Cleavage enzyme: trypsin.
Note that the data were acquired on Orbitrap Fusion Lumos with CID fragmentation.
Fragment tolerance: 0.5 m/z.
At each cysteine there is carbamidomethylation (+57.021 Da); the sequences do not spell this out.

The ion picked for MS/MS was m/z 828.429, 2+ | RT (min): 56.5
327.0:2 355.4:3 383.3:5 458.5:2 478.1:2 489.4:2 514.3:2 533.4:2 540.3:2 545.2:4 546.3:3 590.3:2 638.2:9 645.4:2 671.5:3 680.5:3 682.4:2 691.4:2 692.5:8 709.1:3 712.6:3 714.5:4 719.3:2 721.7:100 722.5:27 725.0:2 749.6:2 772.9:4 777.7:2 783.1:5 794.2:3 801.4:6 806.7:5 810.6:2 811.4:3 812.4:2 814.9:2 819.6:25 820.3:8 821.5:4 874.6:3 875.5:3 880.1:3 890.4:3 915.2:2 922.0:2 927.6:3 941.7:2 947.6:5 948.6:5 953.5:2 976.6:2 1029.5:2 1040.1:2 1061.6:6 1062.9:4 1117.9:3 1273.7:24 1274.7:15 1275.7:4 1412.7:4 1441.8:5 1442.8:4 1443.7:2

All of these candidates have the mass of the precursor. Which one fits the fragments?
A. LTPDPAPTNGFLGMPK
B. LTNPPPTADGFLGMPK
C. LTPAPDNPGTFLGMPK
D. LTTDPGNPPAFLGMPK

Candidate C: LTPAPDNPGTFLGMPK.

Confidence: 99%
Fragment ions: y5 at 545.2, y10 at 1061.6, y12 at 1273.7, y14 at 1441.8, y14++ at 721.7, b4 at 383.3, b14 at 1412.7, b7-H2O at 691.4, precursor-H2O++ at 819.6, precursor-NH3++ at 820.3, y12 iso1 at 1274.7, y14 iso1 at 1442.8